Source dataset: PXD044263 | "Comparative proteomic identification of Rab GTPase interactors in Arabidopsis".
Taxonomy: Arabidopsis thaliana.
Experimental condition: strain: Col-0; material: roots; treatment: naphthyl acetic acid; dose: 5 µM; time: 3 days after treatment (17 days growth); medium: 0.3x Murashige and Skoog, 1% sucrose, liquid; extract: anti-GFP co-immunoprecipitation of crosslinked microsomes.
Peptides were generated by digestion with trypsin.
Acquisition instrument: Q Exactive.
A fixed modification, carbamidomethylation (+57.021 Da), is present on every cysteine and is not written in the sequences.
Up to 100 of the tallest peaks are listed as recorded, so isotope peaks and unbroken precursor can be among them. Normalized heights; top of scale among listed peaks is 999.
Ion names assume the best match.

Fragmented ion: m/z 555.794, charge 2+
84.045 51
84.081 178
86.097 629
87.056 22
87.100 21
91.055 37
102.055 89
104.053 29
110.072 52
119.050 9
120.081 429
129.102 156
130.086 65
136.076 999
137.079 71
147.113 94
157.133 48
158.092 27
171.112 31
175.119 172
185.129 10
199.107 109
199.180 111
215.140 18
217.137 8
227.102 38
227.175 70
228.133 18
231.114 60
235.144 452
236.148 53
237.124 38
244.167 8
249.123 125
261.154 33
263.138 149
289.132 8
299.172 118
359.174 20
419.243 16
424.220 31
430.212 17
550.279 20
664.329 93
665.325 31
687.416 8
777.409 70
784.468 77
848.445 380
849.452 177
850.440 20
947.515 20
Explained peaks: immonium L/I (86.097) | immonium N (87.056) | immonium L/I M+1 (87.100) | immonium M (104.053) | immonium Y (136.076) | immonium Y M+1 (137.079) | int AL-CO (157.133) | y1-NH3 (158.092) | int VA (171.112) | y1 (175.119) | int AL (185.129) | int LN (228.133) | a2 (235.144) | a2 M+1 (236.148) | b2 (263.138) | y2-NH3 (289.132) | int ALN (299.172) | int LNM (359.174) | y3 (419.243) | int ALNM (430.212) | y4 (550.279) | y5 (664.329) | y6 (777.409) | y7 (848.445) | y7 M+1 (849.452) | y8 (947.515)
Best match: YVALNMLMR
Confidence in the match: 99%
Not ruled out: none close
Matched intensity: 65%
Cleavages seen: 7 of 8
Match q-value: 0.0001
Precursor neutral mass: 1109.573 Da
Residues whose order the peaks leave open: L7-M8